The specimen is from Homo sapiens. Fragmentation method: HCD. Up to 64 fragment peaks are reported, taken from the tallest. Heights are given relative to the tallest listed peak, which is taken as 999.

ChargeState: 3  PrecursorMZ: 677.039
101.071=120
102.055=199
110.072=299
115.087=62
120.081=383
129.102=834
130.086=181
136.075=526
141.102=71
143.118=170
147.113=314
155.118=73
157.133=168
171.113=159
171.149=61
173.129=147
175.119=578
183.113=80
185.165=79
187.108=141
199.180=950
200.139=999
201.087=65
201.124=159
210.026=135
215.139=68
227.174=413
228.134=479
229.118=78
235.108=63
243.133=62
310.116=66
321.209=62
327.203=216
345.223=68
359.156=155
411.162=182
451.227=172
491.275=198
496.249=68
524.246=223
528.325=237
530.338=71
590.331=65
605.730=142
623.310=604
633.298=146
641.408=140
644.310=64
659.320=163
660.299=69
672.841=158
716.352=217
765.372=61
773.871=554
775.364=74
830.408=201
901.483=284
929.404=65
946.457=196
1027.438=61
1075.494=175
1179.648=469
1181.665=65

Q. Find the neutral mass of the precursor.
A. Take the m/z, subtract 1.00728, multiply what remains by 3, and you get 2028.095 Da.

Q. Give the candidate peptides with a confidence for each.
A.
  KKILDSVGIEADDDRLNK - 99%

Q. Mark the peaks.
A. b(2)^2+ = 129.102; y(11)^2+ = 623.310; y(14)^2+ = 773.871; y(1) = 147.113; y(13)^2+ = 716.352; y(15)^2+ = 830.408; imm. E = 102.055; y(8) = 946.457; y(1)-NH3 = 130.086; y(9) = 1075.494; y(12)^2+ = 672.841; int DSVG = 359.156; y(4) = 530.338; y(14)-NH3^2+ = 765.372

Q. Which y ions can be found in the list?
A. y1, y4, y8, y9, y11, y12, y13, y14 and y15.